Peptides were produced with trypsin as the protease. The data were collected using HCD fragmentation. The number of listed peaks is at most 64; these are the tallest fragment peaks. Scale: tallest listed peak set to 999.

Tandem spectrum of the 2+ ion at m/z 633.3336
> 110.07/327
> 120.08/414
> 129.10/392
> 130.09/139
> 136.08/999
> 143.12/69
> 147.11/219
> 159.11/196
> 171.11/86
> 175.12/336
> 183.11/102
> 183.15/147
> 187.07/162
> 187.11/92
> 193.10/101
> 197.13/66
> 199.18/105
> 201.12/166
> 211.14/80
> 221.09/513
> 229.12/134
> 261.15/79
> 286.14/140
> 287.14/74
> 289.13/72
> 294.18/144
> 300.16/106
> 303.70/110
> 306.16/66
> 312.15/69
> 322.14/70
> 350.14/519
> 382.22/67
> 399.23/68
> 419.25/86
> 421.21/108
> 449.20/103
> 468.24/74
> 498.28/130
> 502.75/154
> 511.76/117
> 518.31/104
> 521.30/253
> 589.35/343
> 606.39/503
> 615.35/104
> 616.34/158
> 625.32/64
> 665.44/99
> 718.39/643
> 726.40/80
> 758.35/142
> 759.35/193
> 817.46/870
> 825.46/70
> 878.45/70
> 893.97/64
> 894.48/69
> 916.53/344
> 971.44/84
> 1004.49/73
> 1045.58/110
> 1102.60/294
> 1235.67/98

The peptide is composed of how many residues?
Residue count: 11.

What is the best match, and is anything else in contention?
{"YGEVVEAVIMR": "99%"}

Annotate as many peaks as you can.
- y1, 175.12
- y2, 306.16
- y3, 419.25
- y4, 518.31
- y5, 589.35
- y6, 718.39
- y7, 817.46
- y8, 916.53
- y9, 1045.58
- y10, 1102.60
- b2, 221.09
- b3, 350.14
- b4, 449.20
- y2-NH3, 289.13
- a2, 193.10
- a3, 322.14
- a4, 421.21
- internal AV-CO, 143.12
- internal AV, 171.11
- internal GE, 187.07
- internal EV-CO, 201.12
- internal EV, 229.12
- internal GEV, 286.14
- internal VEA, 300.16
- internal VVEA, 399.23
- Y immonium, 136.08

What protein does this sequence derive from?
RRM domain-containing protein (CFC21_006079, A0A9R0G495), residues 29 to 39; it is shared, with other genes numbering 2.